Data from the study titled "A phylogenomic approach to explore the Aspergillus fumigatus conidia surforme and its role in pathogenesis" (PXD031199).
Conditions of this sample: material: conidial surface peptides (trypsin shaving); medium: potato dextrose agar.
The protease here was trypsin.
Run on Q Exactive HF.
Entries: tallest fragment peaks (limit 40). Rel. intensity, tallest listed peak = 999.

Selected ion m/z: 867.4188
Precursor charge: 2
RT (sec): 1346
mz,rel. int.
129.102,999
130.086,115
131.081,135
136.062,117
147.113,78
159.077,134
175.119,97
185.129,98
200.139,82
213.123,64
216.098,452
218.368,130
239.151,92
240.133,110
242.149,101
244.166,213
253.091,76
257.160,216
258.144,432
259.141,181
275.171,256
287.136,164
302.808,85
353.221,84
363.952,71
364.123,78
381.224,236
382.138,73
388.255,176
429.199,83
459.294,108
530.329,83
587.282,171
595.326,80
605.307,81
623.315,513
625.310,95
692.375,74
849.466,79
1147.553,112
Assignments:
mz,ion
129.102,y1-H2O
130.086,y1-NH3
131.081,a2
147.113,y1
159.077,b2
216.098,b3
257.160,y2-H2O
258.144,y2-NH3
259.141,a4
275.171,y2
287.136,b4
388.255,y3
459.294,y4
530.329,y5
587.282,b7
1147.553,y11
Matches: {"SAGAKGDGQTDDTAAIQK": "high"}
Mods: none
Formula: C69H116N22O30
Theoretical neutral mass: 1732.8228 Da
Bonds covered: 9 of 17
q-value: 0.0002
Order not shown by the fragments: S1-A2, K5-D7, G8-T13